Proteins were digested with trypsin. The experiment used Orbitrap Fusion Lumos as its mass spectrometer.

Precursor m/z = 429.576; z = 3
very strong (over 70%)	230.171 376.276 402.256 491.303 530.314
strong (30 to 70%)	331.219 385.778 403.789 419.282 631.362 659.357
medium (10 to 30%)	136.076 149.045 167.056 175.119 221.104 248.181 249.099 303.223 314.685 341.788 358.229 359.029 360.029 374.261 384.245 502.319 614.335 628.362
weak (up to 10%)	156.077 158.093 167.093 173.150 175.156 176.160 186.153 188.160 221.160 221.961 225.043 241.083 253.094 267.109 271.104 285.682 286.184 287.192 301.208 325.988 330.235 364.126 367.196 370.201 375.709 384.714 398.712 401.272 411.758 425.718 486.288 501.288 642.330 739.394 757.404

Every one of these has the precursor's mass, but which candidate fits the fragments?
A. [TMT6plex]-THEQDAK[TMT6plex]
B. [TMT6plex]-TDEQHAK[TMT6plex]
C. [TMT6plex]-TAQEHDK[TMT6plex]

Candidate C. Count the b and y ions that match: 2 for A, 2 for B and 10 for C.

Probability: 99%
Ions assigned: y1 = 376.276, cleaved tag = 230.171, y2 = 491.303, b2 = 402.256, b3 = 530.314, b1 = 331.219, b4 = 659.357, a4 = 631.362, a3 = 502.319, a2 = 374.261, a1 = 303.223, y3 = 628.362, y3++ = 314.685, internal-EH-H2O = 249.099, b2-H2O = 384.245, internal-HD = 253.094, b4-NH3 = 642.330, y4 = 757.404, internal-EH = 267.109, y4-H2O++ = 370.201, b5++ = 398.712, y4-H2O = 739.394